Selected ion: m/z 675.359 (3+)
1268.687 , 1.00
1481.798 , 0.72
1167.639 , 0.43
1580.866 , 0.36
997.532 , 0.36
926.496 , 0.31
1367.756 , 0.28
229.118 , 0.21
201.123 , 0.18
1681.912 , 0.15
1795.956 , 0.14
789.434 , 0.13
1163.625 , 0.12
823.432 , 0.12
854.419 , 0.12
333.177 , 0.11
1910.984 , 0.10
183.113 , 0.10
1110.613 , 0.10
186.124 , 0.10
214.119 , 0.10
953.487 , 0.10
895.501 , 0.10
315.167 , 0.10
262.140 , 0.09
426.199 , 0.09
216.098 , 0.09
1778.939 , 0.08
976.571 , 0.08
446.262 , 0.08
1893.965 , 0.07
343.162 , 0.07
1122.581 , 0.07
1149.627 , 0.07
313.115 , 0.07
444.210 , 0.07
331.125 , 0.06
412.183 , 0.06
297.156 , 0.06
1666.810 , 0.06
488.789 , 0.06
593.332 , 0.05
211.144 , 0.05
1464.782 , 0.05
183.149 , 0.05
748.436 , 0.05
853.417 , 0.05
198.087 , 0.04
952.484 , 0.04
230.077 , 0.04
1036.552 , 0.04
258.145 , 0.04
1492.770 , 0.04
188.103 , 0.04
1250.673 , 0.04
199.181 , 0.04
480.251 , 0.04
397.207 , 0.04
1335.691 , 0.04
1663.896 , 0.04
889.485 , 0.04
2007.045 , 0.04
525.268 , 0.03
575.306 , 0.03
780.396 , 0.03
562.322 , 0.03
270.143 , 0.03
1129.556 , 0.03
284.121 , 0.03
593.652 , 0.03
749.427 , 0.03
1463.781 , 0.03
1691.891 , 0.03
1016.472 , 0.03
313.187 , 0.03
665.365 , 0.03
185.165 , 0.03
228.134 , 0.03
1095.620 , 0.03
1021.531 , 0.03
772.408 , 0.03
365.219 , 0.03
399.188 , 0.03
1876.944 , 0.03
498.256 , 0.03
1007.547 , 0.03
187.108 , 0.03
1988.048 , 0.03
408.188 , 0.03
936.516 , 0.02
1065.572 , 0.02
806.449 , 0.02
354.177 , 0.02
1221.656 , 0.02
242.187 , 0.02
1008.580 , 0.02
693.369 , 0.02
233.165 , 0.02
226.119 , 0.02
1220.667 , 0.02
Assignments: 1268.687 y12, 1481.798 y14, 1167.639 y11, 1580.866 y15, 997.532 y9, 926.496 y8, 1367.756 y13, 229.118 b2, 201.123 a2, 1681.912 y16, 1795.956 y17, 789.434 y7, 333.177 y3, 1910.984 y18, 1110.613 y10, 186.124 int VN-CO, 214.119 int VN, 315.167 a3, 262.140 y2, 426.199 b4-H2O, 216.098 int NT, 1778.939 y17-NH3, 446.262 y4, 1893.965 y18-NH3, 343.162 b3, 1149.627 y11-H2O, 313.115 int DNT-H2O, 444.210 b4, 331.125 int DNT, 1464.782 y14-NH3, 198.087 int NT-H2O, 230.077 int DN, 258.145 int VTG, 188.103 int NT-CO, 1250.673 y12-H2O, 1663.896 y16-H2O, 889.485 y17-H2O^2, 525.268 b5-H2O, 575.306 y5, 1463.781 y14-H2O, 1691.891 b16, 313.187 int VNV, 772.408 y7-NH3
Candidates, best first: {"LDNTVNVTGLAHITEIADK": "almost certain"}
Modified residues: none | Theoretical neutral mass: 2023.0586 Da | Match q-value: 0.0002 | From protein: rRNA biogenesis protein RRP5 (RRP5, Q05022) | Location: 1284-1302 | Protein's organism: Saccharomyces cerevisiae

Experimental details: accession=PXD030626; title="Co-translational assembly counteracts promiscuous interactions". The sample was prepared from Saccharomyces cerevisiae. Sample details: material: affinity pull-down eluate. The digest was prepared with trypsin. What were the spectra measured on? Orbitrap Fusion Lumos. Processing: isotope clusters collapsed and converted to charge 1; other peaks left as measured.